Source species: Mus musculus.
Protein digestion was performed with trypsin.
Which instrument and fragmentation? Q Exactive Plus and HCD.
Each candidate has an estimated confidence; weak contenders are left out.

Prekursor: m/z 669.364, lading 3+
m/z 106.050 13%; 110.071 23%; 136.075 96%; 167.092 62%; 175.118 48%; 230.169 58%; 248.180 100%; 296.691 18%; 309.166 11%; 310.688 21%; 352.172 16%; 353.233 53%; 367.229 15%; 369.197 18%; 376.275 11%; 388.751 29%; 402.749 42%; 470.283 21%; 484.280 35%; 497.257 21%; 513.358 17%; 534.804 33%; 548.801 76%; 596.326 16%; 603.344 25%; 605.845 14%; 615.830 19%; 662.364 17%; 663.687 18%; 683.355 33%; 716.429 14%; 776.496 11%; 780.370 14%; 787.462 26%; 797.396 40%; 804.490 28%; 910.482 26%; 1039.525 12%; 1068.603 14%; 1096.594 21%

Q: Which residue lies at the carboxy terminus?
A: R = arginine.

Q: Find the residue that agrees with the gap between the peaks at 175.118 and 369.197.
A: Observed difference: 194.079. Matching residue: histidine (H) with carbamidomethylation. Residue mass: 194.080.

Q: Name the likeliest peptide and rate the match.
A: (+229.16)-RAYIAYELNSVQH(+57.02)R (0.90)

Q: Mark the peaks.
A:
110.071 → H immonium
136.075 → Y immonium
175.118 → y1
230.169 → whole tag
310.688 → b3^2+
352.172 → y2-NH3
367.229 → b4^2+
369.197 → y2
402.749 → b5^2+
484.280 → b6^2+
497.257 → y3
548.801 → b7^2+
596.326 → y4
603.344 → b3-NH3
662.364 → b9^2+
663.687 → prec-NH3^3+
683.355 → y5
716.429 → b4-NH3
776.496 → a5
780.370 → y6-NH3
787.462 → b5-NH3
797.396 → y6
804.490 → b5
910.482 → y7
1039.525 → y8
1068.603 → a7
1096.594 → b7

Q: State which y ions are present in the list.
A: y1, y2, y3, y4, y5, y6, y7 and y8.